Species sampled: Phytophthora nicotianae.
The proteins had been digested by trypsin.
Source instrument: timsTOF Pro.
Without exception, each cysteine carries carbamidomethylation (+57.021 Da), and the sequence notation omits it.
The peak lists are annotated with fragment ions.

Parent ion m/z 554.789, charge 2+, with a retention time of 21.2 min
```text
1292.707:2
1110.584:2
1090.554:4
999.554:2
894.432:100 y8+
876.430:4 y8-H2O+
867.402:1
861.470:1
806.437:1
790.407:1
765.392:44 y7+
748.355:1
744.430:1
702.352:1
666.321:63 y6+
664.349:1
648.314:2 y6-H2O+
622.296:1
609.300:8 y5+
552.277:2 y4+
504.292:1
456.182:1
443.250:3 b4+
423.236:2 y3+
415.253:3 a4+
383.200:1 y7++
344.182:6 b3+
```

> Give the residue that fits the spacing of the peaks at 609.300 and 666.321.
The spacing comes out at 57.021. That corresponds to glycine (G), residue mass 57.021.

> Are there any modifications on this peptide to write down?
No.

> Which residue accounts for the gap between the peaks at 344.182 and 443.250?
A gap of 99.068 fits valine (V), residue mass 99.068.

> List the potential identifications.
TIEVGGETFR
Certainty: 99%